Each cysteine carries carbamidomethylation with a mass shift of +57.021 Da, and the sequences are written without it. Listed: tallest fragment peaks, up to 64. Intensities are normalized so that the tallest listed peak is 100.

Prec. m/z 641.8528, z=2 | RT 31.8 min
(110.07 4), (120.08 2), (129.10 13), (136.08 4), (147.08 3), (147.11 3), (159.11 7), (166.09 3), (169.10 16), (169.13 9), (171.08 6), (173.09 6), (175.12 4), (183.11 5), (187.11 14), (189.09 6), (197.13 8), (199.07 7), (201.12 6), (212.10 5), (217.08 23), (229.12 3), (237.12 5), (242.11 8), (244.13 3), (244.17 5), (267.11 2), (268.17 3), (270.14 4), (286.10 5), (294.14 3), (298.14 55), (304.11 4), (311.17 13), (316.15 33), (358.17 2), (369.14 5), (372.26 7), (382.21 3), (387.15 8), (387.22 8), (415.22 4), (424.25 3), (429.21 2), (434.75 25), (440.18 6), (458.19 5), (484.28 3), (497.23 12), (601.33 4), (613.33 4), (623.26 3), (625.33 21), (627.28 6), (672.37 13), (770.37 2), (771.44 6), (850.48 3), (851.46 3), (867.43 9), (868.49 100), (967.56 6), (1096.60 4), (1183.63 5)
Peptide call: VSEVPVANDKPK, confident, 99%
PTMs: none
Chemical formula: C56H95N15O19
Calculated monoisotopic mass: 1281.6929 Da
Error: -1.4 ppm
Bonds covered: 10 of 11
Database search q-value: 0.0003
Protein match: Transporter (SLC6A1, A0AAF6DMF8)
Position in protein: 17-28
Termini: one end was not made by the enzyme
Peaks accounted for:
129.10,y1-H2O
147.11,y1
159.11,a2
169.10,b2-H2O
169.13,VP-CO internal
187.11,b2
189.09,SE-CO internal
197.13,VP internal
199.07,SE-H2O internal
201.12,EV-CO internal
217.08,SE internal
229.12,EV internal
244.13,DK internal
244.17,y2
268.17,PVA internal
298.14,b3-H2O
316.15,b3
358.17,NDK internal
372.26,y3
382.21,PVAN internal
387.22,a4
415.22,b4
429.21,ANDK internal
434.75,y8^2
484.28,y9^2
497.23,PVAND internal
601.33,y5
625.33,PVANDK internal
672.37,y6
771.44,y7
850.48,y8-H2O
851.46,y8-NH3
868.49,y8
967.56,y9
1096.60,y10
1183.63,y11

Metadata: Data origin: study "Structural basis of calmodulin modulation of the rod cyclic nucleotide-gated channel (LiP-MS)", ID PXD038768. Sampled organism(s): Bos taurus. The sample: material: rod outer segment membranes. Protease used: trypsin. Instrument and fragmentation method: Orbitrap Exploris 480, HCD.